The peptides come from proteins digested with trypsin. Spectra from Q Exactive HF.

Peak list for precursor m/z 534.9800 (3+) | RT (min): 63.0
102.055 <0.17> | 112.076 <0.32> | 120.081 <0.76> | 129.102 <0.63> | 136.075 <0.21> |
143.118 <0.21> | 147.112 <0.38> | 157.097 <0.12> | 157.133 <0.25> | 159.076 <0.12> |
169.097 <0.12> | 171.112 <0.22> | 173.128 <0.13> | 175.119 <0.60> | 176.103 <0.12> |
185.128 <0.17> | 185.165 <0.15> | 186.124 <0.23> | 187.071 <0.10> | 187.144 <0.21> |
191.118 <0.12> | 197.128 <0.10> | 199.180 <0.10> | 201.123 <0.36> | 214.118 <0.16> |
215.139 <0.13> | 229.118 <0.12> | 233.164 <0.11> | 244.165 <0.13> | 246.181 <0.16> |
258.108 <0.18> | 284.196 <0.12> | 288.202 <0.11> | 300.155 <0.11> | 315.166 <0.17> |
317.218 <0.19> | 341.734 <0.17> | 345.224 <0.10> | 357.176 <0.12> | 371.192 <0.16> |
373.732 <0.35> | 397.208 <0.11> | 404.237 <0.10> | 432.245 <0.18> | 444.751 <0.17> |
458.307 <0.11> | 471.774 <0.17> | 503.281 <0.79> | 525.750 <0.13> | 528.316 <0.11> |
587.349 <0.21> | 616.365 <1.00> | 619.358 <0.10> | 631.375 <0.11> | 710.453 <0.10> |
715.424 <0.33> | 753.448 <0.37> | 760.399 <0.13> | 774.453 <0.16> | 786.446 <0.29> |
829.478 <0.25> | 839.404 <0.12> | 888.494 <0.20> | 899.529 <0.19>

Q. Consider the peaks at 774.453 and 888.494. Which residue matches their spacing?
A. A difference of 114.041 is observed; it matches asparagine (N), residue mass 114.043.

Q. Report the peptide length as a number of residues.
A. The peptide is 15 residues long.

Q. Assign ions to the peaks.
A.
- 616.365: y6
- 503.281: y5
- 129.102: b2++
- 147.112: y1
- 829.478: y8
- 888.494: b8
- 317.218: y3
- 432.245: y4
- 258.108: int. ADA
- 444.751: b8++
- 246.181: y2
- 774.453: b7
- 371.192: int. LADA
- 357.176: int. ADAV
- 284.196: int. VLA
- 300.155: int. LAD
- 710.453: b7-CH4SO

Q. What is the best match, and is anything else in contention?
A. KKM[+15.9949]LTGVNVLADAVK, probability 99%

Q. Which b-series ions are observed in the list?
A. b2, b7 and b8.

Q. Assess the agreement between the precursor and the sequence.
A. Compared with the calculated m/z (534.9798), the error amounts to +0.4 ppm.